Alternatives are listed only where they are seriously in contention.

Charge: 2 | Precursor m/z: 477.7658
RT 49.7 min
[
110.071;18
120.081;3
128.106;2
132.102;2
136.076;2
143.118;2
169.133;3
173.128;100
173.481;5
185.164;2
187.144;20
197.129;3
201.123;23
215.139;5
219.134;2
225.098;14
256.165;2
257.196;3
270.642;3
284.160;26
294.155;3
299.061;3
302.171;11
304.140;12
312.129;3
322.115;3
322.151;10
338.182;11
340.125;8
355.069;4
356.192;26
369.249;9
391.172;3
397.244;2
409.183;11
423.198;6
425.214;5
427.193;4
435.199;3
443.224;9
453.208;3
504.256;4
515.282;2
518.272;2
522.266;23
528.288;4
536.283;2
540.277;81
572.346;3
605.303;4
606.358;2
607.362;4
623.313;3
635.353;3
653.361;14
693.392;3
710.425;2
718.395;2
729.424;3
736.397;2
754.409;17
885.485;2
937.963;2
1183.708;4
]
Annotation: 110.071 (imm. H); 132.102 (y1); 173.128 (a2); 187.144 (internal LT-CO); 197.129 (internal LT-H2O); 201.123 (b2); 215.139 (internal LT); 219.134 (y2); 225.098 (internal SH); 270.642 (y5++); 284.160 (b3-H2O); 302.171 (b3); 304.140 (internal PSH-H2O); 312.129 (internal SHS); 322.151 (internal PSH); 338.182 (y3-H2O); 356.192 (y3); 397.244 (b4-H2O); 409.183 (internal PSHS); 425.214 (y4-H2O); 443.224 (y4); 522.266 (y5-H2O); 540.277 (y5); 635.353 (y6-H2O); 653.361 (y6); 736.397 (b7); 754.409 (y7)
Rank 1: SLTLPSHSL
Posterior probability: 99%
Mods: none; Calculated monoisotopic mass: 953.5182 Da; Precursor error: -1.2 ppm; Bonds covered: 7 of 8; Taxon: Homo sapiens; Order taken from the database: S1-L2

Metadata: The sample comes from Homo sapiens. Sample conditions: run type: fraction series; strain: SK-N-MC expressing HLA-A*02:01; material: cells; health: Ewing sarcoma; treatment: untreated; extract: HLA class I peptides (bb7.2 immunoprecipitation); fraction: 9. Enzyme field: none; sample not digested. MS/MS acquired on Orbitrap Fusion.